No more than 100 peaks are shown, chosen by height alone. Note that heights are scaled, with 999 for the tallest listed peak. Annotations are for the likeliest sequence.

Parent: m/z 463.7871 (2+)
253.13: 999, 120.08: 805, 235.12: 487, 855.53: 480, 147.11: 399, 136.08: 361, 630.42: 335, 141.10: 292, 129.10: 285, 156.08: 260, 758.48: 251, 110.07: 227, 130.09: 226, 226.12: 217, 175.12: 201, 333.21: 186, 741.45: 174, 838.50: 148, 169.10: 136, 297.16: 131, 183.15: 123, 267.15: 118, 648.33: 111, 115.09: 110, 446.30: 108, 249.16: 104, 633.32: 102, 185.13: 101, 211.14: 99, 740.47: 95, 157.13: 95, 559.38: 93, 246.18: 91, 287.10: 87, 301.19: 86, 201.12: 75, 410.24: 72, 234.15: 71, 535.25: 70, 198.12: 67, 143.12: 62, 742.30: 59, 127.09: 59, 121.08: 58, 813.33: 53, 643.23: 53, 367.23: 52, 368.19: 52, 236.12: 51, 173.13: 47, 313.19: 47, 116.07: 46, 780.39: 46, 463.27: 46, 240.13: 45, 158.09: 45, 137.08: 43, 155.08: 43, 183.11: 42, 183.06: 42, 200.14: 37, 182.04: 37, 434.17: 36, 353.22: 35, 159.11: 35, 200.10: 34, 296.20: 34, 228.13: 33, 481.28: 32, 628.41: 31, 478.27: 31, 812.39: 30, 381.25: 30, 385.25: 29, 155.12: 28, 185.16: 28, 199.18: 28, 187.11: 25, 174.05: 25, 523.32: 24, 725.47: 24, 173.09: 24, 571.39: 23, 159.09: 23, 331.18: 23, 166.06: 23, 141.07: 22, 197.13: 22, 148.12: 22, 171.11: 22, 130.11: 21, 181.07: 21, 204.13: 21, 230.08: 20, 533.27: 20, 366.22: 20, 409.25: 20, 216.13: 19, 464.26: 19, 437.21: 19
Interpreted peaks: 147.11 y1, 246.18 y2, 333.21 y3, 446.30 y4, 559.38 y5, 630.42 y6, 758.48 y7, 855.53 y8, 169.10 b2, 297.16 b3, 368.19 b4, 481.28 b5, 129.10 y1-H2O, 130.09 y1-NH3, 740.47 y7-H2O, 741.45 y7-NH3, 838.50 y8-NH3, 141.10 a2, 313.19 internal QAL, 385.25 internal ALLS, 410.24 internal PQAL, 523.32 internal PQALL, 130.11 y1-H2O iso1, 148.12 y1 iso1
Peptide: APQALLSVK
How sure: firm, 99%
PTMs: none
Chemical formula: C42H75N11O12
Theoretical neutral mass: 925.5597 Da
Precursor error: -0.0 ppm
Explained intensity: 35%
Backbone bonds with an ion: 8 of 8
From protein: Protein D2 isoform X1 (LOC118274890, A0A2H1X2Y7)
Position in protein: 48-56
Species: Spodoptera frugiperda
Observed mass: 925.560 Da
Order taken from the database: none

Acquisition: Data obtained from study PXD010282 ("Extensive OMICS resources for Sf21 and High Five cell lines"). Organisms in this study: Spodoptera frugiperda and Trichoplusia ni. Recorded for this sample: strain: Sf21; material: cells; extract: tryptic peptides, high pH reversed-phase prefractionated; method: MaxQuant Andromeda peak list, HCD FTMS. Digestion of the proteins employed trypsin. Multiply charged fragments may be listed at their singly charged m/z, since the data were charge-deconvoluted.